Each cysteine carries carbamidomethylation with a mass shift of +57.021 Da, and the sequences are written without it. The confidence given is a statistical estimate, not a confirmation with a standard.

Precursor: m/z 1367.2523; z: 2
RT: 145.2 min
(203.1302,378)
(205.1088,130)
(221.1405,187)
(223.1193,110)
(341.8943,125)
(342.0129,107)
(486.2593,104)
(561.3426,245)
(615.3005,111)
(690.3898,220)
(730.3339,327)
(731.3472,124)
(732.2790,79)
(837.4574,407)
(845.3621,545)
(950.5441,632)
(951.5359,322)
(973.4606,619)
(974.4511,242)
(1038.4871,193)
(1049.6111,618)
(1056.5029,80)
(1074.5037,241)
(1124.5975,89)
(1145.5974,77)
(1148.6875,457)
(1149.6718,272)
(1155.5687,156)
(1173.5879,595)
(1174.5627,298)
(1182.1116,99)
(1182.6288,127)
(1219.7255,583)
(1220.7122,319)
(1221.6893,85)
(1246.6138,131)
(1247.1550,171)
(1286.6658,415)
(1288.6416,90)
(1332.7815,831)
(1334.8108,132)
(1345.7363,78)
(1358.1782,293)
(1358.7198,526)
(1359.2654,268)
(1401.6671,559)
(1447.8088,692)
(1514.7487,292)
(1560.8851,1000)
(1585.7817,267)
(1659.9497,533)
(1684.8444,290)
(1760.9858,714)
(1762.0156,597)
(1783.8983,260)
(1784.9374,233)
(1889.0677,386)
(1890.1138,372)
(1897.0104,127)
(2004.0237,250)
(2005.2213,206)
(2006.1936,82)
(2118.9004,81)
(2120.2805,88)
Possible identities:
1) IKEDEDDKTVLDLAVVLFETATLR (secure, 99%)
Mods: none
Formula: C121H201N29O42
Backbone bonds with an ion: 17 of 23
Protein: Endoplasmin (HSP90B1, P14625)
Protein positions: 701-724
Taxon: Homo sapiens
Observed mass: 2732.490 Da
Fragment matches: 486.2593: b4, 561.3426: y5, 615.3005: b5, 690.3898: y6, 730.3339: b6, 837.4574: y7, 845.3621: b7, 950.5441: y8, 973.4606: b8, 1049.6111: y9, 1056.5029: b9-18, 1074.5037: b9, 1124.5975: y20^2+, 1148.6875: y10, 1155.5687: b10-18, 1173.5879: y21-17^2+, 1182.1116: y21^2+, 1219.7255: y11, 1286.6658: b11, 1332.7815: y12, 1358.7198: precursor-17^2+, 1401.6671: b12, 1447.8088: y13, 1514.7487: b13, 1560.8851: y14, 1585.7817: b14, 1659.9497: y15, 1684.8444: b15, 1760.9858: y16, 1783.8983: b16, 1897.0104: b17

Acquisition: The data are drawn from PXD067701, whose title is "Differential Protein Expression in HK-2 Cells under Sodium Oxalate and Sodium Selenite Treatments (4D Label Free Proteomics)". The analysed material came from Homo sapiens. Conditions of this sample: strain: HK-2; material: cells. Peptides were generated by digestion with trypsin. Instrument used: Q Exactive. Fragmentation used: HCD.